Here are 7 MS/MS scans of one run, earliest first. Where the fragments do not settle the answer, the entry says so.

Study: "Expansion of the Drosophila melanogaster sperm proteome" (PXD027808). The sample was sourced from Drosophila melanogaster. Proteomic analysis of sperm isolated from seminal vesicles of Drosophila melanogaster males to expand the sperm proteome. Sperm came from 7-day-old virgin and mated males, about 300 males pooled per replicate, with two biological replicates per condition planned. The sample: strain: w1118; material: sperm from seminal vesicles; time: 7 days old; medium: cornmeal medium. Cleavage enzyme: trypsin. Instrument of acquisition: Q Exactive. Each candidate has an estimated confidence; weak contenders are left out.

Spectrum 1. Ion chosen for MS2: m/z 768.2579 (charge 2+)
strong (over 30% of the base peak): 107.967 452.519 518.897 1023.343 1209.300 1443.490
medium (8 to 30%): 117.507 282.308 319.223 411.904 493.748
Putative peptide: no confident match
Precursor neutral mass: 1534.501 Da

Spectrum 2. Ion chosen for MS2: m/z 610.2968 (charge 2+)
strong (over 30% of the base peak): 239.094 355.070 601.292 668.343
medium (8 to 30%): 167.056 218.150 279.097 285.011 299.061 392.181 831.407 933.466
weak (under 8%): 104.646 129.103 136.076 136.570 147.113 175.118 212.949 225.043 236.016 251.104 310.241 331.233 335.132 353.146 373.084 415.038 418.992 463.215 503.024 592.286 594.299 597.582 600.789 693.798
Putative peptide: no confident match
Precursor neutral mass: 1218.579 Da

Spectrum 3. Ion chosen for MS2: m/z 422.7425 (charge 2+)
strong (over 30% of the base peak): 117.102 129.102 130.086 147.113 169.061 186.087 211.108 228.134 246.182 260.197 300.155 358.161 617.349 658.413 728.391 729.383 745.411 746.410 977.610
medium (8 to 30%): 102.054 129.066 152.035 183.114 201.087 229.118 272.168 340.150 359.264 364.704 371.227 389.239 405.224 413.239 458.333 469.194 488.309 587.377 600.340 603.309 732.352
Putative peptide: VQEVELK
Estimated confidence: fairly confident
PTMs: none | Elemental formula: C37H65N9O13 | Error: +0.3 ppm | Precursor neutral mass: 843.470 Da
Assigned peaks:
  102.054 imm. E
  129.102 y1-H2O
  130.086 y1-NH3
  147.113 y1
  211.108 b2-NH3
  228.134 b2
  260.197 y2
  340.150 b3-NH3
  358.161 EVE internal
  371.227 y3-H2O
  389.239 y3
  488.309 y4
  617.349 y5
  745.411 y6

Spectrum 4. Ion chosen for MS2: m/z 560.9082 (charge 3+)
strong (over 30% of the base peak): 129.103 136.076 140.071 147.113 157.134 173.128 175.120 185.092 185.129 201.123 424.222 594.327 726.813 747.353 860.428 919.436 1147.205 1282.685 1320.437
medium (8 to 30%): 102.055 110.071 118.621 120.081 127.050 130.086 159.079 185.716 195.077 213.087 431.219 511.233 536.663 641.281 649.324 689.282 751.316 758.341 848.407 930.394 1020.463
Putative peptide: unknown
Precursor neutral mass: 1679.703 Da

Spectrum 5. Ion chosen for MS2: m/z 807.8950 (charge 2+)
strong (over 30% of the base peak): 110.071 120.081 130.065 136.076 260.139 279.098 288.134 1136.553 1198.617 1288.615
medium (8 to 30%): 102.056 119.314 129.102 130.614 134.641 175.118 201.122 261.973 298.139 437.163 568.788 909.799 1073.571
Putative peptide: unknown
Precursor neutral mass: 1613.775 Da

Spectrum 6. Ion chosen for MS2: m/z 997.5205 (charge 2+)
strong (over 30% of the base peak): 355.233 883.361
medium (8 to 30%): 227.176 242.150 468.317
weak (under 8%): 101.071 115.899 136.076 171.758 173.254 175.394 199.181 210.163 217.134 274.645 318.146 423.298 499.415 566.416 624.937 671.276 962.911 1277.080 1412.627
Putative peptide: LQLLQSNNLM(+15.99)DYEKIR
Estimated confidence: doubtful
Precursor neutral mass: 1993.026 Da
Assigned peaks:
  101.071 imm. Q
  136.076 imm. Y
  242.150 b2
  355.233 b3
  468.317 b4

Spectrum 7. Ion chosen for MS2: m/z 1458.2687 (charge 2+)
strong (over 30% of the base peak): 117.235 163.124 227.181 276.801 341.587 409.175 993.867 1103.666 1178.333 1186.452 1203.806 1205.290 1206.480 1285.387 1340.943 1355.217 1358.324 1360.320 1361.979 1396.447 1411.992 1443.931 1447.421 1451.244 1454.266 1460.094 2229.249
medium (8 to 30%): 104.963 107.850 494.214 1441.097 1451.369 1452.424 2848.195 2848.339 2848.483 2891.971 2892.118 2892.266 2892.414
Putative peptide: unidentified
Precursor neutral mass: 2914.523 Da